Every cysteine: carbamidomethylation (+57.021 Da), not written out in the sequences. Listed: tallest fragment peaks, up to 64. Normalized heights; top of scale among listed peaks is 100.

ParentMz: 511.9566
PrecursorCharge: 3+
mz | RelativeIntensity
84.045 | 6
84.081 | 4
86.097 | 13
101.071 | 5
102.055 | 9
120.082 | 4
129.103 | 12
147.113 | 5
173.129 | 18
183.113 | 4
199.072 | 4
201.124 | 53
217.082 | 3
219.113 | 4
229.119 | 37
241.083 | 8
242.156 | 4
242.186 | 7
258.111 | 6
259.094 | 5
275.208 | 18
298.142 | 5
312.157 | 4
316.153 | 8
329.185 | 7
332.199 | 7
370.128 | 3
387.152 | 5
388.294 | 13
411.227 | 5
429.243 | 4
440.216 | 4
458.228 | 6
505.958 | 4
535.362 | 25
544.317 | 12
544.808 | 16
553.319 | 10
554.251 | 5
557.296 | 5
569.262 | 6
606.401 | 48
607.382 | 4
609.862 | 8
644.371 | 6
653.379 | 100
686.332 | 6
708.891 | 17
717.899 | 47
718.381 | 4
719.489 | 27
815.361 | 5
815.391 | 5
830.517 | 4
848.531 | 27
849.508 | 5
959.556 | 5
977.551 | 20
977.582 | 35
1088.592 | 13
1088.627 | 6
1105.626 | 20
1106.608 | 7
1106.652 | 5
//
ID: VESLQEEIAFLKK
Probability correct: 99%
Also possible: -
Chemical formula: C70H116N16O22; Precursor mass error: +1.9 ppm; Bonds covered: 12 of 12; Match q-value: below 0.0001; Protein match: Vimentin (VIM, P08670); Position in protein: 224-236; Protein's organism: Homo sapiens; Neutral mass: 1532.848 Da; Stretches of unproven order: none
Ions assigned:
imm. E-H2O	84.045
imm. K-NH3	84.081
imm. L/I	86.097
imm. Q	101.071
imm. E	102.055
imm. F	120.082
y1-H2O	129.103
y1	147.113
ES-H2O internal	199.072
a2	201.124
ES internal	217.082
AF internal	219.113
b2	229.119
EE-H2O internal	241.083
LK internal	242.186
QE internal	258.111
EE internal	259.094
y2	275.208
b3-H2O	298.142
b3	316.153
SLQ internal	329.185
IAF internal	332.199
QEE internal	387.152
y3	388.294
b4-H2O	411.227
ESLQ internal	458.228
parent-H2O+++	505.958
y4	535.362
y9-H2O++	544.317
y9-NH3++	544.808
y9++	553.319
b5	557.296
y5	606.401
y10++	609.862
y11-H2O++	644.371
y11++	653.379
b6	686.332
y12-H2O++	708.891
y12++	717.899
y6	719.489
b7	815.391
y7-H2O	830.517
y7	848.531
y8-H2O	959.556
y8	977.582
y9-NH3	1088.592
y9	1105.626

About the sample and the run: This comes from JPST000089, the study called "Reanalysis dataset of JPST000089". The sample is from Homo sapiens. Conditions of this sample: strain: TIG-120; material: dermal fibroblast cells. Proteolysis: trypsin. What were the spectra measured on? TripleTOF 5600.